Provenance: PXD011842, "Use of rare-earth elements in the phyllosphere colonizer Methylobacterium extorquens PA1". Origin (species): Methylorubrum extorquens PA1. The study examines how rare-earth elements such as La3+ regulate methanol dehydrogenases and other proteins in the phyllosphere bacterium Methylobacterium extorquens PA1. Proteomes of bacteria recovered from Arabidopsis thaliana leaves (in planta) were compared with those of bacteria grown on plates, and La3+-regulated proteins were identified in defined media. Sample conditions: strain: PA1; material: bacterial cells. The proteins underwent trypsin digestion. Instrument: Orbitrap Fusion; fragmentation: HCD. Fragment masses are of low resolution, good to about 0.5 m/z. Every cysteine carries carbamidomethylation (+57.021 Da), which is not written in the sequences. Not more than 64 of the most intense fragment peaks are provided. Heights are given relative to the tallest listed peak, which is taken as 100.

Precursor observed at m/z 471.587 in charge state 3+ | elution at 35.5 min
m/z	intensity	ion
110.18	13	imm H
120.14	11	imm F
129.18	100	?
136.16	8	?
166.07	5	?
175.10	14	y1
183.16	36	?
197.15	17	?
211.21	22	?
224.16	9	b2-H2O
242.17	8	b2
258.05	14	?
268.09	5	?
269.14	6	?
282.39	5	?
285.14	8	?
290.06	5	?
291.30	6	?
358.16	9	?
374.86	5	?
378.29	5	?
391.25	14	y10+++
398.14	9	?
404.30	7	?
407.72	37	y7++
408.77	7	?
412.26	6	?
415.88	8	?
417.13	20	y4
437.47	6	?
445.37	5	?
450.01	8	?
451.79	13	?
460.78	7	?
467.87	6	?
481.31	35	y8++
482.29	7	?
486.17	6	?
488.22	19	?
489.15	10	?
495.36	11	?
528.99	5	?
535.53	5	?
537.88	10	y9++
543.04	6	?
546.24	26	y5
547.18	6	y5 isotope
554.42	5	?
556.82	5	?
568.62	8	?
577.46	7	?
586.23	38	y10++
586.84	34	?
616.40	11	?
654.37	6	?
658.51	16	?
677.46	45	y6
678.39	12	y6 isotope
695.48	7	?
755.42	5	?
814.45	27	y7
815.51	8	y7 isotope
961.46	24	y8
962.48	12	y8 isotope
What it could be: {"KIPIFHMEAGNR": "99%"}
Molecular formula: C63H101N19O16S; Theoretical neutral mass: 1411.7394 Da; Matched intensity: 42%; Cleavages seen: 8 of 11; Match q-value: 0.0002; Residues whose order the peaks leave open: K1-I2, A9-N11